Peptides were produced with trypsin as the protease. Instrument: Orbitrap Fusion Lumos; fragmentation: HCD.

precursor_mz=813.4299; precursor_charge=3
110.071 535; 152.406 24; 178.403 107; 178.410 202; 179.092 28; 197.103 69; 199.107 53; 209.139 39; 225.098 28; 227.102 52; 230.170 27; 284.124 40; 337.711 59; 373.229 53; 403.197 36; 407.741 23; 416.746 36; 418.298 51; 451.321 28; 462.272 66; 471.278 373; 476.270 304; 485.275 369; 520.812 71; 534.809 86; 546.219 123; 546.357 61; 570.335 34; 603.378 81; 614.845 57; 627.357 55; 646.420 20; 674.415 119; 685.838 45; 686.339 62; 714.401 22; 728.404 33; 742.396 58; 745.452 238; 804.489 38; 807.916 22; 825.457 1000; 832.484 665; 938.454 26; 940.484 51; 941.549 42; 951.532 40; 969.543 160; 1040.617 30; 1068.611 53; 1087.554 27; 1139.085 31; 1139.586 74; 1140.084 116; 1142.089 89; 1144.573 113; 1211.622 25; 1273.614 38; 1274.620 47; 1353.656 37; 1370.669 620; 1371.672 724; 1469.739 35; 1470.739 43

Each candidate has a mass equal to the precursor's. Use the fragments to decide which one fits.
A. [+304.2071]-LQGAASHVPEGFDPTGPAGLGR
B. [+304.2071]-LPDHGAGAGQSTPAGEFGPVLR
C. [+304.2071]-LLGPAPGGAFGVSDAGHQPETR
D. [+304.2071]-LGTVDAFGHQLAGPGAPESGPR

The answer is A, [+304.2071]-LQGAASHVPEGFDPTGPAGLGR. How many b and y ions match? 21 for A, 2 for B, 1 for C and 1 for D.

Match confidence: 99%
Peak labels:
110.071  immonium H
197.103  internal-SH-CO
199.107  internal-PT
225.098  internal-SH
227.102  internal-PE
284.124  internal-PEG
418.298  b(1)
476.270  b(7)-H2O++
485.275  b(7)++
534.809  b(8)++
546.219  internal-PEGFD
546.357  b(2)
570.335  y(6)
603.378  b(3)
627.357  y(7)
646.420  a(4)
674.415  b(4)
685.838  y(14)++
686.339  y(14)++ M+1
728.404  y(8)
745.452  b(5)
804.489  a(6)
825.457  y(9)
832.484  b(6)
938.454  y(20)-NH3++
940.484  y(10)
941.549  a(7)
951.532  b(7)-H2O
969.543  b(7)
1040.617  a(8)
1068.611  b(8)
1087.554  y(11)
1144.573  y(12)
1273.614  y(13)
1274.620  y(13) M+1
1370.669  y(14)
1371.672  y(14) M+1
1469.739  y(15)
1470.739  y(15) M+1